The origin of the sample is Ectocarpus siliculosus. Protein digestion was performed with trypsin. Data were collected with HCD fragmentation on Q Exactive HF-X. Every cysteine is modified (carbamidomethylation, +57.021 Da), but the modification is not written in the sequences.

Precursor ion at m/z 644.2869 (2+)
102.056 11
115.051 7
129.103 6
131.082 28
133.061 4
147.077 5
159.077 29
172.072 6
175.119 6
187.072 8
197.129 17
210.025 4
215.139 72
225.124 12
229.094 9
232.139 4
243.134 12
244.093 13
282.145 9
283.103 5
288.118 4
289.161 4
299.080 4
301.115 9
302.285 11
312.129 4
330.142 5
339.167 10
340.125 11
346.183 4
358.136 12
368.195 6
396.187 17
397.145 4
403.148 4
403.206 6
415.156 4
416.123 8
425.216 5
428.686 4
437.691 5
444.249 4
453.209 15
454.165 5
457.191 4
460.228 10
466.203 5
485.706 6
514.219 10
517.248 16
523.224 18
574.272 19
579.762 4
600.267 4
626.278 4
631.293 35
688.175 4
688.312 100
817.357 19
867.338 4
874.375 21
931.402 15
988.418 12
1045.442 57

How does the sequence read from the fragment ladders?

Precursor m/z 644.2869, charge 2+, neutral mass 1286.559 Da.

Start at 19.018 (water plus a proton) and follow the y series from the C-terminus:
y1 175.119: +156.101 = R
y2 232.139: +57.020 = G
y3 289.161: +57.022 = G
y4 346.183: +57.022 = G
y5 403.206: +57.023 = G
y6 460.228: +57.022 = G
y7 517.248: +57.020 = G
y8 574.272: +57.024 = G
y9 631.293: +57.021 = G
y10 688.312: +57.019 = G
y11 817.357: +129.045 = E
y12 874.375: +57.018 = G
y13 931.402: +57.027 = G
y14 988.418: +57.016 = G
y15 1045.442: +57.024 = G
Step from the final y ion to the whole peptide (MH+): 242.12 = a gap that could be E + L/I, or K + N

Reading from the N-terminal end, the b series starts at a proton (1.007):
b2 243.134: +242.127 = a gap that could be E + L/I, or K + N
b 600.267: +357.133 = a gap, left open

So far the sequence reads {242.127}GGGGEGGGGGGGGGR, with masses in place of the unread parts.

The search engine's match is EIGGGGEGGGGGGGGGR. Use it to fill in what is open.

- EI: calculated 242.127, observed 242.127
The whole peptide comes to 1286.560 Da, against 1286.559 measured.

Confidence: near certain, 99%
Marked peaks:
  102.06 a1
  115.05 internal GG
  159.08 internal GE-CO
  172.07 internal GGG
  175.12 y1
  187.07 internal GE
  215.14 a2
  225.12 b2-H2O
  229.09 internal GGGG
  232.14 y2
  243.13 b2
  244.09 internal GGE
  282.15 b3-H2O
  289.16 y3
  301.12 internal GGGE
  339.17 b4-H2O
  346.18 y4
  396.19 b5-H2O
  403.21 y5
  428.69 y12-H2O²⁺
  437.69 y12²⁺
  453.21 b6-H2O
  460.23 y6
  466.20 y13²⁺
  485.71 y14-H2O²⁺
  514.22 y15-H2O²⁺
  517.25 y7
  523.22 y15²⁺
  574.27 y8
  579.76 y16²⁺
  600.27 b7
  631.29 y9
  688.31 y10
  817.36 y11
  874.38 y12
  931.40 y13
  988.42 y14
  1045.44 y15